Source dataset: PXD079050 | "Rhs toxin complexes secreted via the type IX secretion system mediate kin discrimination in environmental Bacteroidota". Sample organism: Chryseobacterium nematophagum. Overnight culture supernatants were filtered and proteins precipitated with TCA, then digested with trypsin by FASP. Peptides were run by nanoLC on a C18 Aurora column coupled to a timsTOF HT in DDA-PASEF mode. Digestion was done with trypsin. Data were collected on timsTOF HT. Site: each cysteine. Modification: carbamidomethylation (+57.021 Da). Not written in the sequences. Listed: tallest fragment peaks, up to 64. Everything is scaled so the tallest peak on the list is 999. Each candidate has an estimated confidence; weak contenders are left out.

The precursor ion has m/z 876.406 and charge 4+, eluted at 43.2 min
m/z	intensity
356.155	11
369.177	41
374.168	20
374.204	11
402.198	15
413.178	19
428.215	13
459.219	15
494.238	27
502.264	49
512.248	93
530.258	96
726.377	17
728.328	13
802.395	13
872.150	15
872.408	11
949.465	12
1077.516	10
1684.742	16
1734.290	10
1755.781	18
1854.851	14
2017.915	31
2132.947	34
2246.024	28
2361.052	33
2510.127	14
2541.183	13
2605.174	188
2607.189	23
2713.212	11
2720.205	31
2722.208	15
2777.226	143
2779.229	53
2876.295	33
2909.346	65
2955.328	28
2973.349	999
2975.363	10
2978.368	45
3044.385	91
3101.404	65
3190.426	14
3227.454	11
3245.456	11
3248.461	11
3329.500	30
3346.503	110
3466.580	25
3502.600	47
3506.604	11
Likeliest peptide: GVTGSGAPVGDPFDIDYVAHEM[Oxidation]GHQFGANHTFR
Est. probability: 0.99
Next best: none close
PTMs: oxidation on M22; Calculated mass: 3501.5797 Da; Explained intensity: 88%; Bond coverage: 19 of 32; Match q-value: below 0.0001; Protein's organism: Chryseobacterium nematophagum; Precursor neutral mass: 3501.595 Da; Residues the ladder does not order: G1-V2, G4-S5, P12-F13, H20-H24, G27-R33
Annotation: int. PVGD (369.177), a(5) (374.204), b(5) (402.198), b(6) (459.219), a(7) (502.264), b(7)-H2O (512.248), b(7) (530.258), b(9) (726.377), y(7) (802.395), parent-NH3 4+ (872.150), parent-NH3 4+ isotope (872.408), y(8) (949.465), y(9) (1077.516), y(14) (1684.742), y(15) (1755.781), y(16) (1854.851), y(17) (2017.915), y(18) (2132.947), y(19) (2246.024), y(20) (2361.052), y(22)-CH4SO (2541.183), y(22) (2605.174), y(24)-CH4SO (2713.212), y(23) (2720.205), y(24) (2777.226), y(25) (2876.295), y(26)-CH4SO (2909.346), y(26)-H2O (2955.328), y(26) (2973.349), y(27) (3044.385), y(28) (3101.404), y(30)-H2O (3227.454), y(30) (3245.456), y(31)-NH3 (3329.500), y(31) (3346.503), parent (3502.600)